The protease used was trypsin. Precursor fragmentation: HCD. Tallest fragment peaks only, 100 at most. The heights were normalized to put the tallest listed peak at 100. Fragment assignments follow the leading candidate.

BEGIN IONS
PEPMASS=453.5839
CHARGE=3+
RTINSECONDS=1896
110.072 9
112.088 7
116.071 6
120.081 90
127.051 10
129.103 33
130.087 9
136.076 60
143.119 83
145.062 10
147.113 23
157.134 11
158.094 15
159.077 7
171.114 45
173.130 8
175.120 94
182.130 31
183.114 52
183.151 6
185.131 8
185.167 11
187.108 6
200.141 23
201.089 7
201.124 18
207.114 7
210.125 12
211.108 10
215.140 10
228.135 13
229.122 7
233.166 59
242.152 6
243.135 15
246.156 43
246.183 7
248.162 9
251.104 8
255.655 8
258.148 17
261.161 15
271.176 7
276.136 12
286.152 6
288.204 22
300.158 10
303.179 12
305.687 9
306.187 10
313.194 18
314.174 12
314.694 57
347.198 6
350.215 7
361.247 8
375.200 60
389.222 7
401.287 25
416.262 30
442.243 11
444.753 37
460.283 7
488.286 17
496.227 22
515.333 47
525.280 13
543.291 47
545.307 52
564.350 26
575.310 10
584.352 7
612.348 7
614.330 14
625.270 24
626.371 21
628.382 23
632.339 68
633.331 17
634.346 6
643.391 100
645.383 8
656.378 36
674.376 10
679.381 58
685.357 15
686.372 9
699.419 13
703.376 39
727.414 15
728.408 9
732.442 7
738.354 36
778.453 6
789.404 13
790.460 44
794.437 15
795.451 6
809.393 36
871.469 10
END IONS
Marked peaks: 175.120 = y1 +R, 246.156 = y2 +A, 375.200 = y3 +E, 488.286 = y4 +I, 545.307 = y5 +G, 632.339 = y6 +S, 703.376 = y7 +A, 171.114 = b2 +GL, 442.243 = b4 +RD, 543.291 = b5 +T, 656.378 = b6 +I, 727.414 = b7 +A, 871.469 = b9 +SG, 158.094 = y1-NH3, 614.330 = y6-H2O, 525.280 = b5-H2O, 143.119 = a2, 628.382 = a6, 699.419 = a7, 258.148 = int SGI, 300.158 = int GIE, 314.174 = int IEA, 112.088 = R-NH3 immonium
Likeliest peptide: GLRDTIASGIEAR [0.99]
Molecular formula: C56H99N19O20; Calculated mass: 1357.7314 Da; Matched intensity: 34%; Cleavages seen: 10 of 12; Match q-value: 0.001; Order not shown by the fragments: G1-L2, R3-D4